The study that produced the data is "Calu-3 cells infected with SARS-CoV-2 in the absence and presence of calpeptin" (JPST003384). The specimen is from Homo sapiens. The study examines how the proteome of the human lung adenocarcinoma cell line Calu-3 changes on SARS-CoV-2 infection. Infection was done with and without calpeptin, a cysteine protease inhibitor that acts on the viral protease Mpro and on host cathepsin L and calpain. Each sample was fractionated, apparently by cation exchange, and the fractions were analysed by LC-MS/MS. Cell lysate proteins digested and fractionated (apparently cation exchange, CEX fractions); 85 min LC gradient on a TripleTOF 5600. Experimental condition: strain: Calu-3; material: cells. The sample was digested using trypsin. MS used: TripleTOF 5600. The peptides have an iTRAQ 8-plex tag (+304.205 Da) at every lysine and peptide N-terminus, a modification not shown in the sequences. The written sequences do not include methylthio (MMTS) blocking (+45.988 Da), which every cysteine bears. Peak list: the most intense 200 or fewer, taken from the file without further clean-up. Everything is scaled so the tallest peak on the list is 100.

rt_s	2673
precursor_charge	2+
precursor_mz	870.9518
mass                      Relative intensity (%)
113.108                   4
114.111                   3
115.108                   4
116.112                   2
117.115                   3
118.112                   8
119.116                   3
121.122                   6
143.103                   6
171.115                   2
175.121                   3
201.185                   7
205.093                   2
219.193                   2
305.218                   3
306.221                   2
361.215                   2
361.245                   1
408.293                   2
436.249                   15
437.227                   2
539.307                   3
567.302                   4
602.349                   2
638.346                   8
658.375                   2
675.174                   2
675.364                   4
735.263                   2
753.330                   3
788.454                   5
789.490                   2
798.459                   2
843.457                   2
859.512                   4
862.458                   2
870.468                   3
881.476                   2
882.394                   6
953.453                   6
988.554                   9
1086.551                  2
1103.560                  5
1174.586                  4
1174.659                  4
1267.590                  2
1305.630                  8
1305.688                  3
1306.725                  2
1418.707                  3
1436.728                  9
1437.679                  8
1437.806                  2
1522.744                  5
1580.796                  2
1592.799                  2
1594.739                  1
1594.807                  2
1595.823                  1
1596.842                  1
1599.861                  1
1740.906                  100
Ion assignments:
ion	m/z
y1	175.121
y3	361.215
y7	675.364
y8	788.454
y9	859.512
y10	988.554
y11	1103.560
y12	1174.586
y13	1305.630
b1	436.249
b2	567.302
b5	882.394
b6	953.453
b10	1267.590
y11-NH3	1086.551
a2	539.307
reporter	113.108
reporter	114.111
reporter	115.108
reporter	116.112
reporter	117.115
reporter	118.112
reporter	119.116
reporter	121.122
Proposed peptide: MMADEALGSGLVSR 99%
Molecular formula: C65[13C]7H125N20[15N]O24S2 | Monoisotopic mass: 1739.8853 Da | Matched intensity: 35% | Protein match: Delta(3,5)-Delta(2,4)-dienoyl-CoA isomerase, mitochondrial (ECH1, Q13011) | Residues whose order the peaks leave open: G8-G10, V12-S13